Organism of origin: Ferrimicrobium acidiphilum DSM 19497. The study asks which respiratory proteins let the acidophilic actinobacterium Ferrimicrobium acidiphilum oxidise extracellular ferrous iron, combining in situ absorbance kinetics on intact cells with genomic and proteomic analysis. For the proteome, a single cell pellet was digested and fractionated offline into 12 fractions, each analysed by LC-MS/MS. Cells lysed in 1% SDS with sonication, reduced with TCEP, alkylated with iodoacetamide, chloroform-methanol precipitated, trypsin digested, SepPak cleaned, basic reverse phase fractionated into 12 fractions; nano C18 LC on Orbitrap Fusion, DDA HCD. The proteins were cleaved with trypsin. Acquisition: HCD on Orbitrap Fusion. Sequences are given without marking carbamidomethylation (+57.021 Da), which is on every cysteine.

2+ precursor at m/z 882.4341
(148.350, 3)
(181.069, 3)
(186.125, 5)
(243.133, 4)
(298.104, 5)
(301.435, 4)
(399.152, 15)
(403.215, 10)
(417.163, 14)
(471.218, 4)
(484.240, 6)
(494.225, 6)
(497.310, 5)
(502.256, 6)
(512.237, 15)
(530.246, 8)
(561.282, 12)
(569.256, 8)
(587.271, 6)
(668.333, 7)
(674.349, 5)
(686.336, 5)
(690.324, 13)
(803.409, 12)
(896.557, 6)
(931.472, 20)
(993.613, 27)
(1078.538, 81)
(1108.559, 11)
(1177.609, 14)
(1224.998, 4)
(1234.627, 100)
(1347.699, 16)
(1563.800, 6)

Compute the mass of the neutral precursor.
The m/z less the proton mass (1.00728), all multiplied by 2, is 1762.854 Da.

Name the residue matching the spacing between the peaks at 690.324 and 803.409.
Gap: 113.085 | Match: leucine or isoleucine (L/I) | Residue mass: 113.084

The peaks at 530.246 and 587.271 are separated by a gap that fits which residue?
The spacing of 57.025 matches glycine (G), whose residue mass is 57.021.

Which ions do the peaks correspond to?
y3 +PMR (403.215), y5 +GT (561.282), y6 +E (690.324), y7 +L (803.409), y8 +Q (931.472), y9 +F (1078.538), y10 +V (1177.609), y11 +G (1234.627), y12 +I (1347.699), y14 +DT (1563.800), b4 (417.163), b5 +I (530.246), b6 +G (587.271), b7 +V (686.336), b3-H2O (298.104), b4-H2O (399.152), b5-H2O (512.237), b6-H2O (569.256), b7-H2O (668.333), internal LE (243.133)

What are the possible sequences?
- EADTIGVFQLEGTPMR	confident, 99%

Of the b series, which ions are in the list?
b4, b5, b6 and b7.

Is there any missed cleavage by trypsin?
No missed cleavages.

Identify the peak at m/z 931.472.
The identity of the m/z 931.472 peak is y8: the last 8 residues (QLEGTPMR), charge 1+.

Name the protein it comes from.
DNA polymerase III subunit alpha (dnaE, A0A0D8FRC1), residues 634 to 649.